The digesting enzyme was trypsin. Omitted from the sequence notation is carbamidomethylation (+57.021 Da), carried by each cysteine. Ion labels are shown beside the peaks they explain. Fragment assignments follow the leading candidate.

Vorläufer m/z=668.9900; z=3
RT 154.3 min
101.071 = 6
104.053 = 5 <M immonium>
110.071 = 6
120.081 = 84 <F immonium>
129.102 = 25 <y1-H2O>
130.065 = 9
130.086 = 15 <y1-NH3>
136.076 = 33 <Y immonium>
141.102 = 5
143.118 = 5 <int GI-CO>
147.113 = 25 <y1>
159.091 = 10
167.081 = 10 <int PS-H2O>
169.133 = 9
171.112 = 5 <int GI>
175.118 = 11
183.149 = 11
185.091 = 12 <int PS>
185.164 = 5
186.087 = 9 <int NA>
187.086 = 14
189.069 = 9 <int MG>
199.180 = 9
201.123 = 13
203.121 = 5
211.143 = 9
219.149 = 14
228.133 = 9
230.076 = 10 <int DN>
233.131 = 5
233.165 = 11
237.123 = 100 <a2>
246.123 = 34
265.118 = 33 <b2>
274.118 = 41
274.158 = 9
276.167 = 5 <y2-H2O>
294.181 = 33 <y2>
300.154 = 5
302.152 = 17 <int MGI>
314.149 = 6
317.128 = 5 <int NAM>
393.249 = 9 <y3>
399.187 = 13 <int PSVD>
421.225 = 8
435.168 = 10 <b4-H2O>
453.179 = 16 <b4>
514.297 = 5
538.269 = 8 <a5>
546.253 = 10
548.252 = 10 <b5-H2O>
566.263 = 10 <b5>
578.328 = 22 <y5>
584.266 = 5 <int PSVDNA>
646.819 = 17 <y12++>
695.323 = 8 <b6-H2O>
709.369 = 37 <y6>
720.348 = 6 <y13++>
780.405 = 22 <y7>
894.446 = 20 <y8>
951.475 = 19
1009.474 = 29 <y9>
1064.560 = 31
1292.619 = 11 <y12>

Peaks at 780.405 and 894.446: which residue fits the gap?
Taking the difference yields 114.041, in agreement with asparagine (N), residue mass 114.043.

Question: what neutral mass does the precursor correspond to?
2003.948 Da [(m/z − 1.00728) × 3].

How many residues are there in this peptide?
Number of residues: 18.

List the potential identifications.
#1 TYMGIFPSVDNAMNAVFK: 0.99

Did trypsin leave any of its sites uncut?
No missed sites.

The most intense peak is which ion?
What appears at m/z 237.123 is a2, namely the first 2 residues (TY), charge 1+, minus CO.